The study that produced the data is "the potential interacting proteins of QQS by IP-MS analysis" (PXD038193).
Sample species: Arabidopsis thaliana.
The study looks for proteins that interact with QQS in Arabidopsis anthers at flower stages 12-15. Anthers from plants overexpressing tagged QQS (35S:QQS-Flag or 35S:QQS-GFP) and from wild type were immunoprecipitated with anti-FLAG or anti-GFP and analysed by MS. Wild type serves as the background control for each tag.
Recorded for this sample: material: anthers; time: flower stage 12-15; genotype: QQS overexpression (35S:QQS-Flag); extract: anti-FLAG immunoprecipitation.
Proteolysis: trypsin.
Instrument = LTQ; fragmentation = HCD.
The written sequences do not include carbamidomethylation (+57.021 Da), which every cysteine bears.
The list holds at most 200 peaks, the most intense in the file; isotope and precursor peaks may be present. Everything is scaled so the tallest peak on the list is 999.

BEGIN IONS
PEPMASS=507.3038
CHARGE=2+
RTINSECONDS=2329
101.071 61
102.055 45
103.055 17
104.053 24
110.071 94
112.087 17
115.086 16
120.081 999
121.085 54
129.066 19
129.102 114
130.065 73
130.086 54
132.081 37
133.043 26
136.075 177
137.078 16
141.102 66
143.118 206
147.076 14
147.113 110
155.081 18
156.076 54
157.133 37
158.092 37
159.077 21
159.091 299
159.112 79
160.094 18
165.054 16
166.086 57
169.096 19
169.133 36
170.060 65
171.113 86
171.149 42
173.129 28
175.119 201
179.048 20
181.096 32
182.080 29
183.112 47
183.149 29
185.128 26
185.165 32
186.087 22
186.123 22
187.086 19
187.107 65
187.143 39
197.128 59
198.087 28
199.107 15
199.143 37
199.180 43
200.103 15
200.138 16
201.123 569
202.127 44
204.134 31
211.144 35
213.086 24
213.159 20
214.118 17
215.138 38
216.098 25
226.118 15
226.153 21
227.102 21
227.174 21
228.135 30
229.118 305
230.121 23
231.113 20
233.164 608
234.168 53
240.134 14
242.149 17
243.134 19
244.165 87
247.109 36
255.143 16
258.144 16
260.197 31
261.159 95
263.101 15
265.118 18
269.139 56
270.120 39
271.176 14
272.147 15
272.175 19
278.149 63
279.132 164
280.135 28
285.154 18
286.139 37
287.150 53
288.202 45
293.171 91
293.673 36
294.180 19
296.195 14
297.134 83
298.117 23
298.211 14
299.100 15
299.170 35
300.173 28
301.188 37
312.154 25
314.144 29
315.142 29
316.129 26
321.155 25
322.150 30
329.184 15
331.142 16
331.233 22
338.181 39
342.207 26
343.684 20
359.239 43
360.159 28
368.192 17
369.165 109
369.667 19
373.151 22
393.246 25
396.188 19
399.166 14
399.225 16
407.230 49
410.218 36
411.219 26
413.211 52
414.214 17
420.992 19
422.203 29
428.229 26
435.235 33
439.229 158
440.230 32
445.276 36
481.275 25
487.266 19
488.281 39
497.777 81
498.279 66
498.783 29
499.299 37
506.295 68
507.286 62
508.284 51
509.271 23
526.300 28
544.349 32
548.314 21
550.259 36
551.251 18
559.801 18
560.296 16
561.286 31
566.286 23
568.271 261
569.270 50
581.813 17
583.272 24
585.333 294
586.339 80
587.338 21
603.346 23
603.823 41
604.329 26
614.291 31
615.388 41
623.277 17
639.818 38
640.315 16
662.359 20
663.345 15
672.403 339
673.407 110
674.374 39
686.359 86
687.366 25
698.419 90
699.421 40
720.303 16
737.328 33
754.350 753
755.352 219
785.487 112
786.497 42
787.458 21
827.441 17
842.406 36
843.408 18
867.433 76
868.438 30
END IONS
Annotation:
129.102,y(1)-H2O
130.086,y(1)-NH3
147.113,y(1)
201.123,a(2)
202.127,a(2) 13C
229.118,b(2)
230.121,b(2) 13C
260.197,y(2)
331.233,y(3)
393.246,y(8)²⁺
399.225,b(4)
445.276,y(4)
544.349,y(5)
615.388,y(6)
672.403,y(7)
673.407,y(7) 13C
785.487,y(8)
786.497,y(8) 13C
Potential peptides:
  DLIGAVNAIK | 95%
Mods: none
Elemental formula: C45H80N12O14
Monoisotopic mass: 1012.5917 Da
Precursor error: +1.3 ppm
Explained intensity: 17%
Backbone bonds with an ion: 8 of 9
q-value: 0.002
Protein: NADP-dependent malic enzyme 2 (NADP-ME2, Q9LYG3)
Residues: 399-408
Neutral mass: 1012.593 Da